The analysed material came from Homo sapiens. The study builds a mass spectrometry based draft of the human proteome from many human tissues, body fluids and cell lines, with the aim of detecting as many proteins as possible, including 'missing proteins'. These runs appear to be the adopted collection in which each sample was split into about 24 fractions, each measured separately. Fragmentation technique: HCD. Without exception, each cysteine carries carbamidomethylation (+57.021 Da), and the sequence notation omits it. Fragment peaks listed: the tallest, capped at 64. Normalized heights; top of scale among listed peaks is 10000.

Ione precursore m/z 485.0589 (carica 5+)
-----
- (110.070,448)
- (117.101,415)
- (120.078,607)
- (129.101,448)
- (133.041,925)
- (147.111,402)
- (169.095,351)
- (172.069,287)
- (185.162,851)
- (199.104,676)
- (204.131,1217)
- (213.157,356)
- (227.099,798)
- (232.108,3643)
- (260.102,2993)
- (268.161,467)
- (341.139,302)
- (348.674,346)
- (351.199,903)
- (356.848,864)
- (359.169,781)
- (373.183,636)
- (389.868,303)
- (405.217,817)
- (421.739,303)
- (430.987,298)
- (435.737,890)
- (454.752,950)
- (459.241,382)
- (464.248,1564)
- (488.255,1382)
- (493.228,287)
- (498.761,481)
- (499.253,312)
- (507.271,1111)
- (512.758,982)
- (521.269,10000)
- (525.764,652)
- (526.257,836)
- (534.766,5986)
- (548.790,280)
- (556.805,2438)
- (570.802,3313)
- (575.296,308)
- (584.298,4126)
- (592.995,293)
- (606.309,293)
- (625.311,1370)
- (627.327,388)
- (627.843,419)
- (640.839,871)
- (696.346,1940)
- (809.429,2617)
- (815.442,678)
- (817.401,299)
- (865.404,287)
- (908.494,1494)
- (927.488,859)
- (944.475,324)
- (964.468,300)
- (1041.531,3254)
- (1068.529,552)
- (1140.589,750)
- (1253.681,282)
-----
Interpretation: PENFRLLGNVLVCVLAHHFGK selected as M+1 [90%]
Molecular formula: C111H174N32O27S; Calculated monoisotopic mass: 2419.2947 Da; Explained intensity: 86%; Observed mass: 2420.258 Da (M+1 peak)
Interpreted peaks: {"H immonium": 110.070, "F immonium": 120.078, "y1-18": 129.101, "C(cam) immonium": 133.041, "y1": 147.111, "internal GN": 172.069, "internal VL-28": 185.162, "a2": 199.104, "y2": 204.131, "internal VL": 213.157, "b2": 227.099, "internal VC-28": 232.108, "internal VC": 260.102, "b3": 341.139, "y6^2": 348.674, "y3": 351.199, "y9^3": 356.848, "internal VCV": 359.169, "internal LVC": 373.183, "y10^3": 389.868, "y7^2": 405.217, "b7^2": 435.737, "y8^2": 454.752, "internal LAHH": 459.241, "b8^2": 464.248, "y4": 488.255, "b9-17^2": 512.758, "b9^2": 521.269, "y9-17^2": 526.257, "y9^2": 534.766, "b10^2": 570.802, "y10^2": 584.298, "y16^3": 592.995, "y5": 625.311, "y11^2": 640.839, "y6": 696.346, "y7": 809.429, "y8": 908.494, "b8": 927.488, "b9": 1041.531, "y9": 1068.529, "b10": 1140.589, "b11": 1253.681}